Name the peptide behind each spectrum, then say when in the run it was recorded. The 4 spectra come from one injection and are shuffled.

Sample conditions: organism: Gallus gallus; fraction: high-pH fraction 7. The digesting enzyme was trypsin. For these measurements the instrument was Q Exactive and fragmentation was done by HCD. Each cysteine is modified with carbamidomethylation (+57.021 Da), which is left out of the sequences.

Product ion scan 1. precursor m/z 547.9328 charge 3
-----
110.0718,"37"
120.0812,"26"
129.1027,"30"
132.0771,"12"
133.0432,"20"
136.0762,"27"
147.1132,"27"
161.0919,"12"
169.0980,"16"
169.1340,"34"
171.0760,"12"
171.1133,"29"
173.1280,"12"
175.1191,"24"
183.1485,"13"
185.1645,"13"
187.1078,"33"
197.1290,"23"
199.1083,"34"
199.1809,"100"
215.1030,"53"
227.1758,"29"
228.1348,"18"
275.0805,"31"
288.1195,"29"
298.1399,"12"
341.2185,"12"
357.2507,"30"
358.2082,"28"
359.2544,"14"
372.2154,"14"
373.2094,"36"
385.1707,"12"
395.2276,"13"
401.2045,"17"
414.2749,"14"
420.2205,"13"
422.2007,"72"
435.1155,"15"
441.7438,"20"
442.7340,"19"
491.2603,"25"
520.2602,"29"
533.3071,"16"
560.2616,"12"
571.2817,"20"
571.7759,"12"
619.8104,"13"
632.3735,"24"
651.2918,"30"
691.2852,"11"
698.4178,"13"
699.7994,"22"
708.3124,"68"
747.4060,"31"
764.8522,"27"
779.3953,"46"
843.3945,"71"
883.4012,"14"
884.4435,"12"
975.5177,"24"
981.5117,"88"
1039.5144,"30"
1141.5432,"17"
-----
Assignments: 175.1191: y1 +R; 420.2205: y4 +SGT; 533.3071: y5 +L; 632.3735: y6 +V; 747.4060: y7 +D; 442.7340: y8 2+ +H; 981.5117: y9 +P; 491.2603: y9 2+; 1141.5432: y10 +C; 651.2918: y11 2+ +C; 708.3124: y12 2+ +N; 764.8522: y13 2+ +L; 227.1758: b2 +LL; 341.2185: b3 +N; 699.7994: y12-NH3 2+; 199.1809: a2; 435.1155: int. NCC; 110.0718: imm. H; 133.0432: imm. C(cam)
Best hit: LLNCCPHDVLSGTR
P(correct): 0.99
Recorded at 82.8 min

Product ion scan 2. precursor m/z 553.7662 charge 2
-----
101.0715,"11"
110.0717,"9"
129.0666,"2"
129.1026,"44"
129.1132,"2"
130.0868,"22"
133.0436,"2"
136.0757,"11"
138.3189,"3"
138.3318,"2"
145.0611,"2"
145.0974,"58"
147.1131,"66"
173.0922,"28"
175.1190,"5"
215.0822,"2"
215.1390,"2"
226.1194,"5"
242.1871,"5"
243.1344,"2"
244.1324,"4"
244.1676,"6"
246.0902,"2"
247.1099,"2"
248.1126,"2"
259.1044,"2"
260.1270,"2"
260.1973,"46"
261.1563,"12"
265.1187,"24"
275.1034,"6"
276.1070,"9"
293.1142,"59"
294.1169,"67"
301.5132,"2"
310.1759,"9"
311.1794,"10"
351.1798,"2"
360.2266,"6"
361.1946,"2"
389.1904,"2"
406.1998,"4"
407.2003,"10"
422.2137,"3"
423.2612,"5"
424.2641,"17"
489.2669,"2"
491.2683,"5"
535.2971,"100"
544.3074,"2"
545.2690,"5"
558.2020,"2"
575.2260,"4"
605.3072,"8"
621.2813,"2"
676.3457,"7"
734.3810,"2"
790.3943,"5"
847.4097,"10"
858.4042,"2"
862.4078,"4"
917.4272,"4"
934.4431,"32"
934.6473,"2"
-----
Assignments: 147.1131: y1 +K; 261.1563: y2 +N; 360.2266: y3 +V; 491.2683: y4 +M; 605.3072: y5 +N; 676.3457: y6 +A; 790.3943: y7 +N; 847.4097: y8 +G; 934.4431: y9 +S; 173.0922: b2 +TA; 260.1270: b3 +S; 129.1026: y1-H2O; 130.0868: y1-NH3; 244.1324: y2-NH3; 145.0974: a2; 259.1044: int. SGN
Best hit: TASGNANMVNK
P(correct): 0.99
Recorded at 25.1 min

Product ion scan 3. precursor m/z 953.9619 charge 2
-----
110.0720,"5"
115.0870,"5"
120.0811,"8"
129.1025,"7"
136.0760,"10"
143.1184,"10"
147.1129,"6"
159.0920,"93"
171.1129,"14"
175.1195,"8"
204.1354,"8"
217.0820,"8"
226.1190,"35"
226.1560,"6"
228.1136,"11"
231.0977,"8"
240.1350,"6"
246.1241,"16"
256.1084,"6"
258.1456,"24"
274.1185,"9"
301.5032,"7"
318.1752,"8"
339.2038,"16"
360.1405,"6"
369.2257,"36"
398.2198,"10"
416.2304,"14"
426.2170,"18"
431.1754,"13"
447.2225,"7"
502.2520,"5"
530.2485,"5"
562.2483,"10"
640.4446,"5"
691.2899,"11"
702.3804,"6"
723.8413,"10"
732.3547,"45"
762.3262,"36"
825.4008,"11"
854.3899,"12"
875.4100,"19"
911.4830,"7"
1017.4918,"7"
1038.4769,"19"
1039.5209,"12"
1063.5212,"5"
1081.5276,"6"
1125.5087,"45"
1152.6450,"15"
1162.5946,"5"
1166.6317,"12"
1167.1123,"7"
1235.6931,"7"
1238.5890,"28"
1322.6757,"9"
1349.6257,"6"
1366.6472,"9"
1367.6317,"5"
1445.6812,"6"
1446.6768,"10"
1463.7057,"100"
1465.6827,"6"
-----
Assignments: 147.1129: y1 +K; 204.1354: y2 +G; 318.1752: y3 +N; 447.2225: y4 +E; 562.2483: y5 +D; 691.2899: y6 +E; 762.3262: y7 +A; 875.4100: y8 +I; 1038.4769: y9 +Y; 1125.5087: y10 +S; 1238.5890: y11 +L; 1366.6472: y12 +Q; 1463.7057: y13 +P; 732.3547: y13 2+; 825.4008: y14 2+ +W; 171.1129: b2 +GL; 258.1456: b3 +S; 129.1025: y1-H2O; 1349.6257: y12-NH3; 1445.6812: y13-H2O; 1446.6768: y13-NH3; 723.8413: y13-NH3 2+; 240.1350: b3-H2O; 426.2170: b4-H2O; 143.1184: a2; 226.1190: int. PQ; 246.1241: int. SW-CO; 256.1084: int. SW-H2O; 274.1185: int. SW; 339.2038: int. PQL; 702.3804: int. PQLSYI; 136.0760: imm. Y; 159.0920: imm. W
Best hit: GLSWPQLSYIAEDENGK
P(correct): 0.99
Recorded at 162.9 min

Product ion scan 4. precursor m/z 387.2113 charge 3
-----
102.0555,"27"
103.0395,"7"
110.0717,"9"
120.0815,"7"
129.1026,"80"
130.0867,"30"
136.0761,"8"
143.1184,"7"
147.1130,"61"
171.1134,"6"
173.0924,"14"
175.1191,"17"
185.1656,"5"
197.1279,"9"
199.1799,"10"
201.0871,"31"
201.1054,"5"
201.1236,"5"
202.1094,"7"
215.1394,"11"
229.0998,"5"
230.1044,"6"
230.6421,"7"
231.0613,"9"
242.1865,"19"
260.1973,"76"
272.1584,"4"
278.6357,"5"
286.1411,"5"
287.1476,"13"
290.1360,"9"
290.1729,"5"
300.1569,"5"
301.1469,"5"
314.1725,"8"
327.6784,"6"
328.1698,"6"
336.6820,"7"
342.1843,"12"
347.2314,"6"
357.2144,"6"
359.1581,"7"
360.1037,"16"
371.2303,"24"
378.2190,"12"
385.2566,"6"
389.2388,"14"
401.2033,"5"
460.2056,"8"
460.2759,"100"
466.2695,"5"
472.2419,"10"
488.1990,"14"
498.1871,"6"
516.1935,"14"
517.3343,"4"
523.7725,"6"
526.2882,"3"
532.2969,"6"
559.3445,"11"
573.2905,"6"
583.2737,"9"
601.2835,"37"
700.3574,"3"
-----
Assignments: 147.1130: y1 +K; 260.1973: y2 +L; 389.2388: y3 +Q[Deamidated]; 460.2759: y4 +A; 230.6421: y4 2+; 559.3445: y5 +V; 523.7725: y9 2+; 242.1865: b2 +LK; 357.2144: b3 +D; 472.2419: b4 +D; 601.2835: b5 +E; 301.1469: b5 2+; 700.3574: b6 +V; 129.1026: y1-H2O; 130.0867: y1-NH3; 371.2303: y3-H2O; 583.2737: b5-H2O; 573.2905: a5; 143.1184: int. VA-CO; 171.1134: int. VA; 173.0924: int. AQ[Deamidated]-CO; 201.0871: int. AQ[Deamidated]; 231.0613: int. DD; 300.1569: int. EVA; 314.1725: int. AQ[Deamidated]L; 359.1581: int. KDD; 360.1037: int. DDE; 488.1990: int. KDDE; 102.0555: imm. E
Best hit: LKDDEVAQ[Deamidated]LK
P(correct): 0.99
Recorded at 57.8 min